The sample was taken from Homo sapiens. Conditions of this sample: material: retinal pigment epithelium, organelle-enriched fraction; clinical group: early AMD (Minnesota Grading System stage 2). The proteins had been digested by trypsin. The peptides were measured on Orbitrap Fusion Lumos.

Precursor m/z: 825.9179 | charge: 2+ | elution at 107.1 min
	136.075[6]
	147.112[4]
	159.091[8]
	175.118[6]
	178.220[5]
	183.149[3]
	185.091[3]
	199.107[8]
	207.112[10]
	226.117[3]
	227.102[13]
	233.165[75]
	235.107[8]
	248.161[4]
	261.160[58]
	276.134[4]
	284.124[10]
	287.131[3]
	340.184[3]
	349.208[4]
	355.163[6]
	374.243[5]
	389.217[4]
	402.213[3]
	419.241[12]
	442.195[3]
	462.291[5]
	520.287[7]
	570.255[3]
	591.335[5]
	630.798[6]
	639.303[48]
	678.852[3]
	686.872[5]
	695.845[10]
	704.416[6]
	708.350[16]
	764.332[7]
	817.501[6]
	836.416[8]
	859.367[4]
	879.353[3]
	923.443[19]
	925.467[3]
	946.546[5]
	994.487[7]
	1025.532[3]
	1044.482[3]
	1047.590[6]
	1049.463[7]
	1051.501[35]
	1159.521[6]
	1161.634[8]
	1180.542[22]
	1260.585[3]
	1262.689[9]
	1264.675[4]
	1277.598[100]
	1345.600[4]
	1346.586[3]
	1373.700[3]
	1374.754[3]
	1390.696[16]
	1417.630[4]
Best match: FILPEGASQGMTPFR
Est. probability: 99%
Runners-up: none
Formula: C75H115N19O21S; Calculated monoisotopic mass: 1649.8236 Da; Precursor mass error: -1.4 ppm; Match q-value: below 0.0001; Source protein: Microtubule-actin cross-linking factor 1, isoforms 6/7 (MACF1, O94854); Protein's organism: Homo sapiens; Residues the ladder does not order: F1-I2, G10-M11, P13-F14
Fragment assignments:
	136.075[6] = unassigned
	147.112[4] = unassigned
	159.091[8] = unassigned
	175.118[6] = y1
	178.220[5] = unassigned
	183.149[3] = unassigned
	185.091[3] = unassigned
	199.107[8] = int(TP)
	207.112[10] = unassigned
	226.117[3] = unassigned
	227.102[13] = int(PE)
	233.165[75] = a2
	235.107[8] = unassigned
	248.161[4] = unassigned
	261.160[58] = b2
	276.134[4] = unassigned
	284.124[10] = int(PEG)
	287.131[3] = unassigned
	340.184[3] = int(LPE)
	349.208[4] = unassigned
	355.163[6] = int(PEGA)
	374.243[5] = b3
	389.217[4] = unassigned
	402.213[3] = y3-NH3
	419.241[12] = y3
	442.195[3] = int(PEGAS)
	462.291[5] = unassigned
	520.287[7] = y4
	570.255[3] = int(PEGASQ)
	591.335[5] = unassigned
	630.798[6] = unassigned
	639.303[48] = y12++
	678.852[3] = unassigned
	686.872[5] = unassigned
	695.845[10] = y13++
	704.416[6] = unassigned
	708.350[16] = y6
	764.332[7] = unassigned
	817.501[6] = unassigned
	836.416[8] = y7
	859.367[4] = unassigned
	879.353[3] = unassigned
	923.443[19] = y8
	925.467[3] = unassigned
	946.546[5] = unassigned
	994.487[7] = y9
	1025.532[3] = unassigned
	1044.482[3] = unassigned
	1047.590[6] = unassigned
	1049.463[7] = unassigned
	1051.501[35] = y10
	1159.521[6] = unassigned
	1161.634[8] = unassigned
	1180.542[22] = y11
	1260.585[3] = unassigned
	1262.689[9] = unassigned
	1264.675[4] = unassigned
	1277.598[100] = y12
	1345.600[4] = unassigned
	1346.586[3] = unassigned
	1373.700[3] = unassigned
	1374.754[3] = unassigned
	1390.696[16] = y13
	1417.630[4] = unassigned
Probable co-eluting peptide: LFQTNTELLELTTK (2+), giving y1 147.112, y2 248.161, y3 349.208, b3 389.217, y4 462.291, y5 591.335, y6 704.416, y7 817.501, y8 946.546, y9 1047.590, y10 1161.634, y11 1262.689